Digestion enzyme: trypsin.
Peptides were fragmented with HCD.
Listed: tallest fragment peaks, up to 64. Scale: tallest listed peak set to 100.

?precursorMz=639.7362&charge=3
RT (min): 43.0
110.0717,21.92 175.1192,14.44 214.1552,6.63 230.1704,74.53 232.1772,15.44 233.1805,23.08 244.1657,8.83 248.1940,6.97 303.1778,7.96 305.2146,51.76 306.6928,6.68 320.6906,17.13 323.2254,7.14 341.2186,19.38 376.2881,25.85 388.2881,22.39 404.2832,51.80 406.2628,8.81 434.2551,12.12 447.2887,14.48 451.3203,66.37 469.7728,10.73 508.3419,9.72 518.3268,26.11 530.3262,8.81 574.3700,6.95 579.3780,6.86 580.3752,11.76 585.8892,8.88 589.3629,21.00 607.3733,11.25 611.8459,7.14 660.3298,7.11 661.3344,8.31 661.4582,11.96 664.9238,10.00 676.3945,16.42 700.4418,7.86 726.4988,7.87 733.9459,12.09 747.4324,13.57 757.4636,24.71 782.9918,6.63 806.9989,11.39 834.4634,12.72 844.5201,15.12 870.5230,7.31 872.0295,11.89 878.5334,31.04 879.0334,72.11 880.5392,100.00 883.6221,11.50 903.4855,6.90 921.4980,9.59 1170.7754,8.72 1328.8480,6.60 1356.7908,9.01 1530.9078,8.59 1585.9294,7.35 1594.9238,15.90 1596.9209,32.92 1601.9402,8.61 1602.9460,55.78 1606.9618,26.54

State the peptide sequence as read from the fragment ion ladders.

Precursor (3+) at m/z 639.7362: neutral mass 1916.187 Da.

y series, reading in from the C-terminus, initial value water plus a proton (19.018):
y1 451.3203: +432.3025 = K(+304.21)
y2 883.6221: +432.3018 = K(+304.21)
y 1170.7754: +287.1533 = tentatively M + R, order unknown
y 1328.8480: +158.0726 = tentatively A + S, or G + T, order unknown
Last y -> MH+ (whole peptide): 588.35 = tentatively F + H, after taking off the terminal +304.21, order unknown

b ions read from the N-terminal end; the starting point is a proton (1.007):
b1 404.2832: +403.2759 = V with the terminal +304.21
b2 518.3268: +114.0436 = N
b3 589.3629: +71.0361 = A
b4 676.3945: +87.0316 = S
b5 747.4324: +71.0379 = A
b6 834.4634: +87.0310 = S
b7 921.4980: +87.0346 = S
Spacing between the final b ion and MH+ minus water: 977.69 = a gap that this step does not resolve

Joining the ladders at b 921.4980 and y 883.6221: 113.08 = L/I

The match is the peptide [TMTpro]-VNASASSLK[TMTpro]K[TMTpro]. Its calculated mass is 1916.188 Da. These steps cannot tell L from I.

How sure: 99%
Fragment matches: 451.3203 -> y1; 883.6221 -> y2; 1170.7754 -> y5; 585.8892 -> y5(2+); 1328.8480 -> y7; 664.9238 -> y7(2+); 700.4418 -> y8(2+); 757.4636 -> y9(2+); 404.2832 -> b1; 518.3268 -> b2; 589.3629 -> b3; 676.3945 -> b4; 747.4324 -> b5; 834.4634 -> b6; 921.4980 -> b7; 733.9459 -> b9(2+); 903.4855 -> b7-18; 376.2881 -> a1; 305.2146 -> cleaved tag